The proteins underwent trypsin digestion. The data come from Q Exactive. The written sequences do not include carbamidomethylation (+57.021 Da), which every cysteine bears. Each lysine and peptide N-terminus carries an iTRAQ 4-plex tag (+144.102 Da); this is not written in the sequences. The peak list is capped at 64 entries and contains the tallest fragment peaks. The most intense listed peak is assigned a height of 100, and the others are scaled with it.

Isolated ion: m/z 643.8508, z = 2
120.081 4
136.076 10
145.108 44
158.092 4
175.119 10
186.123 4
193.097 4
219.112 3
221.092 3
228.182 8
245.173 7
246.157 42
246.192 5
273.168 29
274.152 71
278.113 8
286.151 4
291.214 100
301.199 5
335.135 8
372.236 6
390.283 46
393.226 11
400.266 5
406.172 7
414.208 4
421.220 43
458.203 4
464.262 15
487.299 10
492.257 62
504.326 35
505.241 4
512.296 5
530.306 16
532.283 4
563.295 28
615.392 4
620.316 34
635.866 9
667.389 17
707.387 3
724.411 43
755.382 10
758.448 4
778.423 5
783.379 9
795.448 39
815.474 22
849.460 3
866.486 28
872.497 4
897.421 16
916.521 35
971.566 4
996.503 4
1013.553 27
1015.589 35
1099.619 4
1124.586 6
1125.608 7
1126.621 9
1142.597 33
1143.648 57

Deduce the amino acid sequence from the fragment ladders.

Taking the precursor at m/z 643.8508 with its charge of 2+, we get a neutral mass of 1285.687 Da.

y ladder as read from the C-terminus, with water plus a proton (19.018) as the base:
y1 291.214: +272.196 = K(+144.10)
y2 390.283: +99.069 = V
y3 504.326: +114.043 = N
y4 667.389: +163.063 = Y
y5 724.411: +57.022 = G
y6 795.448: +71.037 = A
y7 866.486: +71.038 = A
y8 1013.553: +147.067 = F
Subtract the last y ion from the whole peptide (MH+): 273.14 = E with the terminal +144.10

b ladder, read from the N-terminal end, beginning with a proton (1.007):
b1 274.152: +273.145 = E with the terminal +144.10
b2 421.220: +147.068 = F
b3 492.257: +71.037 = A
b4 563.295: +71.038 = A
b5 620.316: +57.021 = G
b6 783.379: +163.063 = Y
b7 897.421: +114.042 = N
From the final b ion to the whole peptide (MH+ minus water): 371.26 = a gap, perhaps K(+144.10) + V

The match is EFAAGYNVK (calculated mass 1285.691 Da).

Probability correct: 99%
Fragment assignments:
y_1+ 291.214
y_2+ 390.283
y_3+ 504.326
y_4+ 667.389
y_5+ 724.411
y_6+ 795.448
y_7+ 866.486
y_8+ 1013.553
b_1+ 274.152
b_2+ 421.220
b_3+ 492.257
b_4+ 563.295
b_5+ 620.316
b_6+ 783.379
b_7+ 897.421
y_3-NH3+ 487.299
y_5-NH3+ 707.387
y_6-NH3+ 778.423
y_7-NH3+ 849.460
a_1+ 246.157
a_2+ 393.226
a_3+ 464.262
a_6+ 755.382
int(GY-CO) 193.097
int(FA) 219.112
int(GY) 221.092
int(YN) 278.113
int(GYN) 335.135
int(AGYN) 406.172
immonium F 120.081
immonium Y 136.076
tag ion 145.108